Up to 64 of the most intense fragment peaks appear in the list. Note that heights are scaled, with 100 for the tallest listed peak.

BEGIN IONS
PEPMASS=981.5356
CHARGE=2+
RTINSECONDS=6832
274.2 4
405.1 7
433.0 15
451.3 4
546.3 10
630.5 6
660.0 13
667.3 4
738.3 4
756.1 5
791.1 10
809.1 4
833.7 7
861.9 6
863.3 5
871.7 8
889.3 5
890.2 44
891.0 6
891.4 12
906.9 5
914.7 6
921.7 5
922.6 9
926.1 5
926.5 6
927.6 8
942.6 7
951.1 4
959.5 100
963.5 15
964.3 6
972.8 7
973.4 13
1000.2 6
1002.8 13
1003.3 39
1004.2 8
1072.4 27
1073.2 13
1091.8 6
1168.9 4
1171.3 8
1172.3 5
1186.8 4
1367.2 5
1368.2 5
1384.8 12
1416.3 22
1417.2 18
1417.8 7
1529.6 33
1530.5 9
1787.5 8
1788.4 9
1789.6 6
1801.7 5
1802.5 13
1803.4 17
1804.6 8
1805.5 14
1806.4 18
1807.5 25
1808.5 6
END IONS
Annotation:
- y6, 791.1
- y8 +PA, 959.5
- y9 +I, 1072.4
- y12 +NTE, 1416.3
- y13 +L, 1529.6
- b1 +(+304.21)-Q, 433.0
- b2 +L, 546.3
- b3 +N, 660.0
- b5 +TE, 890.2
- b6 +I, 1003.3
- b8 +PA, 1171.3
- b13, 1787.5
- y13-H2O 2+, 756.1
- a1, 405.1
- p-NH3 2+, 973.4
- b6 isotope, 1004.2
- b8 isotope, 1172.3
- y12 isotope, 1417.2
- y13 isotope, 1530.5
- b13 isotope, 1788.4
Match: (+304.21)-QLNTEIPAPVQYER, probability 99%
Error: +1.2 ppm; Precursor neutral mass: 1961.057 Da; Order not fixed by the main ion series: T4-E5, P7-A8, P9-E13

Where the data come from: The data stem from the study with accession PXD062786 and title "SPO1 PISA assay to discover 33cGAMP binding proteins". This one is from Bacillus phage SPO1. The sample: material: phage-infected cell lysate; extract: soluble protein after heat treatment (PISA); multiplexed conditions: buffer control, 3′3′-cGAMP 200 µM, 3′3′-cGG 200 µM; heat gradient 48–58 °C. The proteins were cleaved with trypsin. Instrument and fragmentation method: Orbitrap Eclipse, CID. Fragments were measured at unit resolution, so match them within 0.5 m/z.